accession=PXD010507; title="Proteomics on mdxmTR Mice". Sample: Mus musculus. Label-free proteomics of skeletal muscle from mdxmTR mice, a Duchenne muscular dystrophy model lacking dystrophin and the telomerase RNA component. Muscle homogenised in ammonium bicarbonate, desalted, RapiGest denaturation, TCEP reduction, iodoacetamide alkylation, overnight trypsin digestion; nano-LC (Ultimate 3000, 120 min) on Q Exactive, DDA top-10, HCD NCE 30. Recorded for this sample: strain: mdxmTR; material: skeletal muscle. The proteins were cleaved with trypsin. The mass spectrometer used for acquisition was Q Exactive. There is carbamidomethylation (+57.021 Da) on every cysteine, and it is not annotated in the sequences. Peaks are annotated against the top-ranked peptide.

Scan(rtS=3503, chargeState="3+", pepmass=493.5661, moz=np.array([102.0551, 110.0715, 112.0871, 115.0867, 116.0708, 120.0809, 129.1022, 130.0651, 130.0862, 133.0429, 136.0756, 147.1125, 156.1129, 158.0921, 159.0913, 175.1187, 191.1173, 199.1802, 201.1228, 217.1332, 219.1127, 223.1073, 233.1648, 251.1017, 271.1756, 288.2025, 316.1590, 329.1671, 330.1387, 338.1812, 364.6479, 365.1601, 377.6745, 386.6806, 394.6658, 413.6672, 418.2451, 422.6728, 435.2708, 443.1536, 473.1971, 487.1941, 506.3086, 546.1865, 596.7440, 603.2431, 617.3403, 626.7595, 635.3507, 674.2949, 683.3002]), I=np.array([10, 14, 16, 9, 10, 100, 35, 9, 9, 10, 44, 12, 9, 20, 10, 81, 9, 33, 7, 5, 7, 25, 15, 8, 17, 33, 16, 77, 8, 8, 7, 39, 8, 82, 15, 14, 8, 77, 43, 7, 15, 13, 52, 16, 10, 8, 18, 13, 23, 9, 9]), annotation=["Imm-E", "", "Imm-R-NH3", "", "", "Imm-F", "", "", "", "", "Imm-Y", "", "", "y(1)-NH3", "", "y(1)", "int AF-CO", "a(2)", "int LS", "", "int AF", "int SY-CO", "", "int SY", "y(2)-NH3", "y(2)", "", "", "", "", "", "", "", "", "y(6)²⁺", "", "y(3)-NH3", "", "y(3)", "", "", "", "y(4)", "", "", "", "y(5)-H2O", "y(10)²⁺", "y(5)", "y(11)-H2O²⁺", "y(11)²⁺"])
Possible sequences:
* LLSYVDDEAFIR with a calcium ion in place of two protons (+37.947 Da); the site is not settled: 0.90
Neutral mass: 1477.676 Da